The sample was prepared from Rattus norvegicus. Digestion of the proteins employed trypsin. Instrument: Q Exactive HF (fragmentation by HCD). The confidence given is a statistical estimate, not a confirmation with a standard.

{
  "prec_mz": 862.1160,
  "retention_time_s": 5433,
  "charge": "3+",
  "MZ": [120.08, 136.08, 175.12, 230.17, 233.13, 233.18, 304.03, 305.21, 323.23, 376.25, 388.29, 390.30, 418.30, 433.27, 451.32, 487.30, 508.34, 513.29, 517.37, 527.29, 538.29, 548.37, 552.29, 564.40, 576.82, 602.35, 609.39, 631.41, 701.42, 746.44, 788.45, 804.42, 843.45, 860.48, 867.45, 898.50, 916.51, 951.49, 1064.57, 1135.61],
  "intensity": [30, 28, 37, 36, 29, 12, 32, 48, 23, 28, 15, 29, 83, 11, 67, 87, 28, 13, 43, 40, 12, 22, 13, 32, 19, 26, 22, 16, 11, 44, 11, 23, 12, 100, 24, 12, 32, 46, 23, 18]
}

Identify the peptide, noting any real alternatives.
#1 (+304.21)-IVNDNPYGNGTAIFTTN(+0.98)GAIAR (near certain)

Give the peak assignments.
[(120.08, "Imm-F"), (136.08, "Imm-Y"), (175.12, "y1"), (305.21, "tag ion"), (390.30, "a1"), (418.30, "b1"), (487.30, "y5"), (517.37, "b2"), (631.41, "b3"), (746.44, "b4"), (804.42, "y8"), (843.45, "b5-NH3"), (860.48, "b5"), (951.49, "y9"), (1064.57, "y10"), (1135.61, "y11")]